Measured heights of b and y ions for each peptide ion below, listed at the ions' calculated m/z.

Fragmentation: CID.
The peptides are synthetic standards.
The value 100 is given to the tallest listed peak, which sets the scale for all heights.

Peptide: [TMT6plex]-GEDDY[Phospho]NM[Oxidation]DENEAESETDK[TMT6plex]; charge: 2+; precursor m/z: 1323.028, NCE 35
376.276 15 y1
416.234 5 b2
491.303 7 y2
531.261 38 b3
592.350 15 y3
646.288 42 b4
721.393 7 y4
808.425 39 y5
889.318 9 b5
937.468 14 y6
1003.361 13 b6
1008.505 32 y7
1137.547 11 y8
1150.396 7 b7
1251.590 47 y9
1265.423 100 b8
1380.633 57 y10
1394.466 13 b9
1495.660 10 y11
1508.509 5 b10
1637.551 13 b11
1642.695 5 y12
1708.588 8 b12
1756.738 5 y13
1837.631 19 b13
1924.663 1 b14
1999.768 13 y14

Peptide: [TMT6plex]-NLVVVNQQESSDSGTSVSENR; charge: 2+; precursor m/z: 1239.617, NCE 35
344.213 1 b1
418.204 2 y3
457.297 25 b2
505.237 7 y4
556.366 29 b3
604.305 3 y5
655.434 35 b4
691.337 4 y6
754.502 34 b5
792.385 3 y7
849.406 3 y8
868.545 13 b6
936.438 100 y9
996.604 8 b7
1051.465 8 y10
1124.662 12 b8
1138.497 9 y11
1225.529 14 y12
1253.705 15 b9
1340.737 6 b10
1354.572 15 y13
1427.769 3 b11
1482.630 9 y14
1542.796 57 b12
1610.689 6 y15
1629.828 4 b13
1724.732 28 y16
1787.897 7 b15
1823.800 22 y17
1922.869 24 y18
1973.998 3 b17

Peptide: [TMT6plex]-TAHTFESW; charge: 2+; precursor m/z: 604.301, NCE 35
205.097 6 y1
292.129 15 y2
320.684 11 b4^2
331.218 1 b1
394.219 12 b5^2
402.255 4 b2
403.677 5 y6^2
421.172 3 y3
458.740 100 b6^2
502.256 71 b7^2
539.314 19 b3
568.240 5 y4
640.362 15 b4
669.288 3 y5
787.430 17 b5
806.347 2 y6
916.473 21 b6
1003.505 2 b7

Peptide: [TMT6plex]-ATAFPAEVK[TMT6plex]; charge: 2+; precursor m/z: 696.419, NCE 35
301.207 10 b1
376.276 35 y1
386.742 2 y5^2
402.255 14 b2
460.276 5 y6^2
473.292 38 b3
475.344 25 y2
495.795 2 y7^2
546.319 4 y8^2
604.387 10 y3
620.361 72 b4
675.424 23 y4
717.413 7 b5
772.477 100 y5
788.450 9 b6
917.493 25 b7
919.545 32 y6
990.582 13 y7
1016.561 21 b8
1091.630 17 y8

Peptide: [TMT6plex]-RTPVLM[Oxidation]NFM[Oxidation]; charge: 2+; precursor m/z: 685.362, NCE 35
313.122 9 y2
342.224 1 b4^2
386.271 11 b1
398.766 7 b5^2
427.165 7 y3
472.283 8 b6^2
487.319 8 b2
529.305 29 b7^2
574.200 5 y4
584.372 3 b3
602.839 100 b8^2
796.524 24 b5
883.405 11 y7
943.560 10 b6
984.453 6 y8
1057.603 9 b7
1204.671 8 b8